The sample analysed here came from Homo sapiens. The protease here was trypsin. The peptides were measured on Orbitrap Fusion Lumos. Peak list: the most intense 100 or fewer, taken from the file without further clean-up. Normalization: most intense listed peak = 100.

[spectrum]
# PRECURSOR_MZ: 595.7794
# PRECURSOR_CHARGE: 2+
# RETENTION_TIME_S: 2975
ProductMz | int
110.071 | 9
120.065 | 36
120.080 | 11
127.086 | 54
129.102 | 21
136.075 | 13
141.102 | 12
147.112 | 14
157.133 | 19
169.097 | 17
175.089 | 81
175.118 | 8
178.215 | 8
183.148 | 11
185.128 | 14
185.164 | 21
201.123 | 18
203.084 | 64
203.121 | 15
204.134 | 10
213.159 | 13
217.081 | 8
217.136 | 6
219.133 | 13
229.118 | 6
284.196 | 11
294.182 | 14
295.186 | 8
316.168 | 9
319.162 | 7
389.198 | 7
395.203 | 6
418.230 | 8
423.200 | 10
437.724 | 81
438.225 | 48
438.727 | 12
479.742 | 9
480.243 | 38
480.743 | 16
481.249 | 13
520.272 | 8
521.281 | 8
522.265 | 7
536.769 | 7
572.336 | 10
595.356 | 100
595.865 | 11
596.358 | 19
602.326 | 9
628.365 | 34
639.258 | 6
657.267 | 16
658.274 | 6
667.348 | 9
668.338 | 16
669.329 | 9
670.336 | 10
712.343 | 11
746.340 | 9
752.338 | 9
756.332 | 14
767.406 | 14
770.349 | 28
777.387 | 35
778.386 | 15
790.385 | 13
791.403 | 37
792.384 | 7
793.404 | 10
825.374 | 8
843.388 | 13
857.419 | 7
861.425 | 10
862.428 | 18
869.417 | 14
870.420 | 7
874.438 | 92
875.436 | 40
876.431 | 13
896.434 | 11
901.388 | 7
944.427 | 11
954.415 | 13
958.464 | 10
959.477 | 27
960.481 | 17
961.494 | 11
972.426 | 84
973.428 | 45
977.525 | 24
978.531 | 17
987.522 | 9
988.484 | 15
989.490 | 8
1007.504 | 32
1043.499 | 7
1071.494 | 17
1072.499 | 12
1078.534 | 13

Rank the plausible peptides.
AMLGTHTMEVT - 0.99

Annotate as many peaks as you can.
ion	m/z
b9	972.426
a2	175.089
b2	203.084
b9 isotope	973.428
y1	120.065
y2-H2O	201.123
b10	1071.494
y9	988.484
b8	843.388
b9-H2O	954.415
y2	219.133
b10 isotope	1072.499
a9	944.427
b7	712.343
imm(H)	110.071
b3	316.168
y9 isotope	989.490
b8-H2O	825.374
a10	1043.499

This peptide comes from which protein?
Melanocyte protein PMEL (PMEL, P40967), residues 177 to 187.

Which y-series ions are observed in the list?
y1, y2 and y9.